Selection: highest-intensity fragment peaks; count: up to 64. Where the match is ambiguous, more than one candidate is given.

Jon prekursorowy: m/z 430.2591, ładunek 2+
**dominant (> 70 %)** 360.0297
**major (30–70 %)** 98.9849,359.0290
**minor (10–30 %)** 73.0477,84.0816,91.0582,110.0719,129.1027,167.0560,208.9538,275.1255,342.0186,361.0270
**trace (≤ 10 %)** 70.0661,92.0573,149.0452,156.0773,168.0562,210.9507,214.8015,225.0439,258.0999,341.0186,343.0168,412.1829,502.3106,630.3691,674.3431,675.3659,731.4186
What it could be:
- KTGAAAGKR - 90%
PTMs: none
Monoisotopic mass: 858.5035 Da
Mass error: +0.1 ppm
Matched intensity: 8%
Protein match: Histone H1.3 (H1-3, P43277)
Organism: Mus musculus
Measured neutral mass: 858.504 Da
Order taken from the database: G3-A4, A5-R9
Annotated peaks:
| m/z | ion |
|---|---|
| 84.0816 | K-NH3 immonium |
| 502.3106 | y5 |
| 630.3691 | y7 |
| 731.4186 | y8 |

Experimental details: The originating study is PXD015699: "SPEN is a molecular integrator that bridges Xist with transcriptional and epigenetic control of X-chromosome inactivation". The biological source of the sample is Mus musculus. Experimental condition: material: nuclear extract; extract: GFP-trap immunoprecipitate. Proteolysis: trypsin. For these measurements the instrument was Q Exactive HF-X and fragmentation was done by HCD.